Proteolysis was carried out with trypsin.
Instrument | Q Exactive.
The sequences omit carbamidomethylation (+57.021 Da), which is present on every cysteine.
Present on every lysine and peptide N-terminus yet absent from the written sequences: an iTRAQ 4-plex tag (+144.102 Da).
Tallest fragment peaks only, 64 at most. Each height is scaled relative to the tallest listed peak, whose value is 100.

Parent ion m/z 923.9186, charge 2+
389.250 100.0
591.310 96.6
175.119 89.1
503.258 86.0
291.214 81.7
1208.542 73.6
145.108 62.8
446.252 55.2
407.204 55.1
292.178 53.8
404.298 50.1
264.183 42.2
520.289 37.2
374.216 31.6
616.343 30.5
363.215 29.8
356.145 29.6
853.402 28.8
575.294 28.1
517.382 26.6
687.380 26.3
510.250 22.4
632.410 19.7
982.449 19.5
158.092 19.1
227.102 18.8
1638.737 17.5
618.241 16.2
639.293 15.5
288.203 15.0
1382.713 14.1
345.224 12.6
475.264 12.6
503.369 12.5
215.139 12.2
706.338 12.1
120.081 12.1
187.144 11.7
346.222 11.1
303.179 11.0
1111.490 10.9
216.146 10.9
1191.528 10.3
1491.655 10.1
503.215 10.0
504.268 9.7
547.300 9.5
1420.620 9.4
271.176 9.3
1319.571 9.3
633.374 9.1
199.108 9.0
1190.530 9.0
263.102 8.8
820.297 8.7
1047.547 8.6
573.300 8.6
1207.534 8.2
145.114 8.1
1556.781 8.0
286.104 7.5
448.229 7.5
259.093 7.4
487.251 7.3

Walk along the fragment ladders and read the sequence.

The precursor at m/z 923.9186, charge 2+, has a neutral mass of 1845.823 Da.

y ions read from the C-terminal end; the starting point is water plus a proton (19.018):
y1 175.119: +156.101 = R
y2 288.203: +113.084 = L/I
y3 389.250: +101.047 = T
y5 591.310: +202.060 = a gap that could be A + M, or D + S
y6 706.338: +115.028 = D
y7 853.402: +147.064 = F
y8 982.449: +129.047 = E
y9 1111.490: +129.041 = E
y10 1208.542: +97.052 = P
From the last y ion to the intact peptide (MH+): 638.29 = a gap, left open

Series: b; read from: N-terminus; start: a proton (1.007):
b1 292.178: +291.171 = F with the terminal +144.10
b2 363.215: +71.037 = A
b3 510.250: +147.035 = M(+15.99)
b4 639.293: +129.043 = E

That gives FAM[+15.9949]EPEEFD[202.060 Da]TLR; these steps do not settle the rest. I and L are not distinguished.

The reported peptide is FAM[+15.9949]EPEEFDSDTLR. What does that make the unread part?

202.060 Da is SD, whose residues add up to 202.059.
Whole peptide: calculated 1845.821 Da, measured 1845.823.

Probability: 99%
Identified fragments:
m/z 120.081: imm. F
m/z 145.108: intact tag
m/z 158.092: y1-NH3
m/z 175.119: y1
m/z 187.144: int TL-CO
m/z 199.108: int EP-CO
m/z 215.139: int TL
m/z 227.102: int EP
m/z 259.093: int EE
m/z 263.102: int FD
m/z 264.183: a1
m/z 271.176: y2-NH3
m/z 288.203: y2
m/z 292.178: b1
m/z 356.145: int EPE
m/z 363.215: b2
m/z 389.250: y3
m/z 446.252: b3-CH4SO
m/z 487.251: y4-NH3
m/z 503.215: int PEEF
m/z 510.250: b3
m/z 573.300: y5-H2O
m/z 575.294: b4-CH4SO
m/z 591.310: y5
m/z 618.241: int PEEFD
m/z 639.293: b4
m/z 706.338: y6
m/z 853.402: y7
m/z 982.449: y8
m/z 1111.490: y9
m/z 1190.530: y10-H2O
m/z 1191.528: y10-H2O iso1
m/z 1208.542: y10
m/z 1319.571: y11-H2O
m/z 1420.620: y12-CH4SO
m/z 1491.655: y13-CH4SO